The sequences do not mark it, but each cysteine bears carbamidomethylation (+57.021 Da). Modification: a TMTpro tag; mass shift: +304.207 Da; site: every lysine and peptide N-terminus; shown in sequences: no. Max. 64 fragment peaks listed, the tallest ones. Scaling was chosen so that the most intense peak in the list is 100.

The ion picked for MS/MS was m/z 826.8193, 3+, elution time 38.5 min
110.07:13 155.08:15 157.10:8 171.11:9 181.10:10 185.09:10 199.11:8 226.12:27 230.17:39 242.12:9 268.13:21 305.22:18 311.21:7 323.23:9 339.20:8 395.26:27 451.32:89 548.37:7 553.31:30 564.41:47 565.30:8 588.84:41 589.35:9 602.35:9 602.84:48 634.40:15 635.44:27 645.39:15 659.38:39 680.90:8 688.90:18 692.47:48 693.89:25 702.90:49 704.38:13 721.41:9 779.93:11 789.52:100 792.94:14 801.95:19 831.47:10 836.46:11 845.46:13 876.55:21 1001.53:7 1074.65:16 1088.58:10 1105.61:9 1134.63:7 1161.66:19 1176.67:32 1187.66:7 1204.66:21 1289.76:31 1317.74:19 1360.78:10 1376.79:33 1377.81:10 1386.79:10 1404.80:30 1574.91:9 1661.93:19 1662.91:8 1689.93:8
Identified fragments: y5 (789.52) | y1 (451.32) | b10++ (702.90) | b8++ (602.84) | y4 (692.47) | y2 (564.41) | b9++ (659.38) | a10 (1376.79) | a8 (1176.67) | a9 (1289.76) | b10 (1404.80) | b7++ (553.31) | y5++ (395.26) | int(PGA) (226.12) | y3 (635.44) | b10-H2O++ (693.89) | b8 (1204.66) | y6 (876.55) | b12++ (801.95) | b9 (1317.74) | a13 (1661.93) | y9 (1161.66) | tag ion (305.22) | y8 (1074.65) | int(PG) (155.08) | b12-H2O++ (792.94) | b13++ (845.46) | b3-NH3 (704.38) | b13-H2O++ (836.46) | int(PT-H2O) (181.10) | b10-H2O (1386.79) | int(PS) (185.09) | b7-NH3 (1088.58) | b3 (721.41) | b7 (1105.61) | int(PT-CO) (171.11) | int(SPG) (242.12) | int(PS-CO) (157.10) | int(PT) (199.11) | b13 (1689.93) | b2 (565.30) | int(PGAL) (339.20) | b6-NH3 (1001.53) | b8-NH3 (1187.66)
Candidates:
1. MERPSISVISPTSPGALK (near certain)
Mass error: +7.6 ppm
Intensity explained: 79%
Backbone bonds with an ion: 12 of 17
Observed mass: 2477.436 Da
Residues whose order the peaks leave open: M1-E2, P4-S7, P11-T12

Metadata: Source species: Mus musculus. Sample details: material: medial prefrontal cortex. Peptides were generated by digestion with trypsin. The measurements were made on Orbitrap Fusion Lumos.